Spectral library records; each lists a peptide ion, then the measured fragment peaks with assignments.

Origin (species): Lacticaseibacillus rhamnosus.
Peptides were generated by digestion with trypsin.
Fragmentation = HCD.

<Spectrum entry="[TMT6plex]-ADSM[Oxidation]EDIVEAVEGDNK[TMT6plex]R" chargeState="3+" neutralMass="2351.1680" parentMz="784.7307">
<mz>122.821 151.629 175.119 191.902 228.881 228.897 230.170 250.613 250.644 250.661 301.208 323.714 344.249 409.738 416.235 447.688 475.269 487.280 491.283 559.310 565.278 623.833 646.420 707.382 729.908 734.721 735.052 749.388 752.923 753.441 754.728 757.392 761.435 763.065 763.398 763.799 763.823 767.602 779.062 779.721 801.443 818.465 830.374 880.454 894.370 930.489 932.539 936.977 937.482 943.459 947.509 968.976 1007.451 1046.572 1057.025 1065.531 1066.027 1089.024 1097.531 1098.026 1117.608 1246.654 1325.494 2032.420</mz>
<intensity>3 3 4 4 2 3 7 2 2 4 4 13 2 8 6 3 2 3 6 5 2 2 3 2 6 2 6 2 3 7 2 4 3 4 100 2 3 6 6 4 2 3 9 3 5 3 5 3 6 3 3 2 3 2 3 4 14 3 3 6 4 3 3 3</intensity>
<annotation>"" "" "y1" "" "" "" "intact tag" "" "" "" "b1" "y3++" "" "y5++" "b2" "" "a3" "" "" "y8++" "" "y9++" "y3" "" "y11++" "" "" "" "" "" "" "" "" "" "precursor-CH4SO+++" "" "" "" "precursor-NH3+++" "" "y5-NH3" "y5" "b6-CH4SO" "" "b6" "y6-NH3" "" "y15-CH4SO++" "y15-CH4SO++ isotope" "b7-CH4SO" "y6" "y15++" "b7" "y7" "" "" "" "" "" "" "y8" "y9" "" ""</annotation>
</Spectrum>
Match confidence: 99%

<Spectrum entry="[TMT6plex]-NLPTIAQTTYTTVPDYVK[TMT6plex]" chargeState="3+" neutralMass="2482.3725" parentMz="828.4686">
<mz>122.812 136.076 185.092 190.332 191.899 200.103 228.890 230.171 232.141 250.641 250.667 283.141 343.255 375.740 376.277 384.745 420.264 425.748 440.190 457.297 474.296 475.346 476.262 484.292 487.232 491.155 491.250 491.318 500.224 525.811 534.818 567.330 576.337 603.337 622.260 637.392 638.408 655.398 658.338 674.411 682.290 702.405 761.327 767.544 767.635 767.768 768.480 779.900 788.904 810.419 818.920 819.423 839.516 850.487 898.527 949.553 955.547 967.583 1050.610 1068.624 1151.657 1325.323 1353.457 1411.261</mz>
<intensity>7 13 9 7 7 9 18 18 8 10 6 6 11 14 21 12 23 10 7 13 8 9 8 7 11 6 14 7 7 15 13 33 20 16 28 8 22 17 14 6 13 34 13 13 6 6 33 13 35 11 33 49 30 100 8 10 25 17 9 9 12 7 6 7</intensity>
<annotation>"" "imm Y" "" "" "" "internal AQ" "" "intact tag" "" "" "" "" "" "" "y1" "" "" "y5++" "" "b2" "" "y2" "" "" "" "" "" "" "" "y7++" "" "y8-H2O++" "y8++" "" "" "b4-H2O" "y3" "b4" "" "" "" "" "" "" "" "" "b5" "" "" "" "" "" "b6" "y5" "" "y6" "" "b7" "y7" "b8" "y8" "" "" ""</annotation>
</Spectrum>
Match confidence: 98%

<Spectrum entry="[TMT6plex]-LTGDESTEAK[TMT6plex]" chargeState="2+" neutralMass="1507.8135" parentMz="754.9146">
<mz>122.832 122.841 150.190 151.643 151.656 175.156 176.160 188.159 190.335 191.899 191.921 191.939 191.950 228.883 228.898 229.167 230.170 248.594 250.668 250.683 315.260 343.254 376.275 416.307 444.302 447.313 487.229 487.274 491.333 501.323 523.791 576.357 616.350 676.351 677.405 732.904 740.411 745.391 745.910 761.338 764.432 767.492 767.672 767.813 832.426 875.472 893.478 1008.507 1044.501 1062.515 1065.529 1133.552 1151.562 1166.575 1279.656 1325.469 1325.631 1333.678 1350.694 1351.482 1351.693 1351.904 1353.506 1411.526</mz>
<intensity>5 4 5 5 4 4 8 4 4 5 5 4 3 5 4 3 61 4 6 4 16 37 19 3 11 23 6 5 10 3 3 6 33 4 6 13 4 11 31 8 13 3 11 3 7 3 24 5 3 16 15 6 5 32 15 3 4 13 39 3 100 3 4 4</intensity>
<annotation>"" "" "" "" "" "" "" "" "" "" "" "" "" "" "" "" "intact tag" "" "" "" "a1" "b1" "y1" "a2" "b2" "y2" "" "" "" "b3" "" "y3" "b4" "" "y4" "" "" "b5" "precursor-H2O++" "" "y5" "" "" "" "b6" "y6-H2O" "y6" "y7" "b8-H2O" "b8" "y8" "b9" "" "y9" "" "" "" "" "" "" "" "" "" ""</annotation>
</Spectrum>
Match confidence: 99%

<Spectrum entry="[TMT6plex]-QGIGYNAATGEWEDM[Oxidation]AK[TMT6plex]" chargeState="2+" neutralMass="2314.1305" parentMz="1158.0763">
<mz>122.823 122.828 122.833 125.176 150.416 151.638 190.376 191.890 191.917 191.926 228.890 230.170 250.664 250.692 330.235 358.229 376.276 415.252 447.313 487.316 487.359 491.291 491.333 491.379 500.340 528.338 530.351 585.354 594.349 645.380 720.423 748.417 761.448 761.537 767.484 767.610 767.706 862.462 863.463 933.500 960.501 1004.534 1105.591 1117.064 1117.566 1126.074 1126.574 1146.557 1149.567 1160.979 1247.608 1291.650 1319.654 1325.309 1325.485 1353.686 1671.806 1721.796 1788.817 1876.875 2032.393 2094.003 2140.974 2159.004</mz>
<intensity>3 2 4 5 2 2 3 4 3 3 13 15 5 3 5 10 10 8 5 3 6 7 3 2 5 10 12 7 7 3 4 6 4 4 2 7 4 5 5 7 4 9 2 3 9 52 100 3 5 3 3 4 3 2 3 2 3 6 3 3 3 6 3 3</intensity>
<annotation>"" "" "" "" "" "" "" "" "" "" "" "intact tag" "" "" "a1" "b1" "y1" "b2" "y2" "" "" "" "" "" "a3" "b3" "y3-CH4SO" "b4" "y3" "y4-CH4SO" "a5" "b5" "" "" "" "" "" "b6" "b6 isotope" "b7" "y6-CH4SO" "b8" "b9" "" "" "precursor-CH4SO++" "precursor-CH4SO++ isotope" "y8-CH4SO" "precursor-NH3++" "" "y9-CH4SO" "b11" "" "" "" "" "" "b14" "" "" "" "" "" ""</annotation>
</Spectrum>
Match confidence: 99%

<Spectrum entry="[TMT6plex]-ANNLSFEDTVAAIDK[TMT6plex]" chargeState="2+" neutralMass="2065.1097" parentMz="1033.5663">
<mz>114.841 114.897 122.813 122.818 141.518 151.621 151.628 176.159 190.352 191.882 191.895 191.905 228.886 230.170 250.636 250.653 301.207 376.276 415.250 487.298 491.252 491.303 501.297 529.294 604.387 614.378 642.376 675.426 729.411 746.459 761.358 761.432 767.567 845.529 876.479 946.577 955.003 1005.523 1012.870 1024.560 1025.053 1061.606 1103.524 1120.548 1161.753 1190.642 1221.598 1320.662 1325.312 1325.441 1325.609 1337.713 1391.696 1424.743 1427.865 1462.739 1575.822 1671.807 1673.827 1690.848 1836.931 1891.974 1907.998 1908.993</mz>
<intensity>25 23 7 9 5 7 7 6 7 5 9 6 16 62 8 8 23 100 13 12 13 34 9 34 17 18 30 18 27 28 8 8 16 9 16 29 6 12 6 25 46 15 6 36 5 9 15 18 6 5 7 15 13 24 5 13 8 7 6 24 5 12 19 39</intensity>
<annotation>"" "" "" "" "" "" "" "" "" "" "" "" "" "intact tag" "" "" "b1" "y1" "b2" "" "" "y2" "a3" "b3" "y3" "a4" "b4" "y4" "b5" "y5" "" "" "" "y6" "b6" "y7" "" "b7" "" "precursor-H2O++" "precursor-NH3++" "y8" "b8-NH3" "b8" "" "y9" "b9" "b10" "" "" "" "y10" "b11" "y11" "" "b12" "b13" "" "b14-NH3" "b14" "" "" "" ""</annotation>
</Spectrum>
Match confidence: 99%

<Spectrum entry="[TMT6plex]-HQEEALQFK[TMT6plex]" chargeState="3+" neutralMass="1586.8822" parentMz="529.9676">
<mz>110.071 120.081 122.829 122.835 122.840 134.045 136.076 150.444 151.646 175.119 190.366 191.922 191.934 191.944 220.138 228.886 230.170 250.665 250.685 250.699 258.149 312.669 317.199 355.686 363.194 367.229 376.277 377.190 404.194 407.225 410.604 412.708 438.266 439.271 465.781 470.775 479.779 487.224 487.262 487.305 487.346 491.317 491.366 498.807 523.345 610.335 634.378 651.403 717.455 753.374 761.295 761.453 764.484 767.651 767.732 822.491 824.416 901.463 902.474 937.493 1161.748 1325.498 1325.704 1353.720</mz>
<intensity>28 29 13 22 14 11 36 15 24 25 12 22 18 15 33 16 62 12 36 13 14 44 19 14 19 35 77 96 15 33 12 70 13 14 21 16 17 14 18 12 15 29 19 100 97 14 29 59 14 33 15 31 15 14 51 13 46 12 17 16 11 28 16 14</intensity>
<annotation>"imm H" "imm F" "" "" "" "" "" "" "" "" "" "" "" "" "" "" "intact tag" "" "" "" "" "b3++" "" "" "" "b1" "y1" "b4++" "b5-NH3++" "" "" "b5++" "" "" "" "" "" "" "" "" "" "" "" "" "y2" "" "y3-NH3" "y3" "" "b4" "" "" "y4" "" "" "" "b5" "" "" "b6" "" "" "" ""</annotation>
</Spectrum>
Match confidence: 99%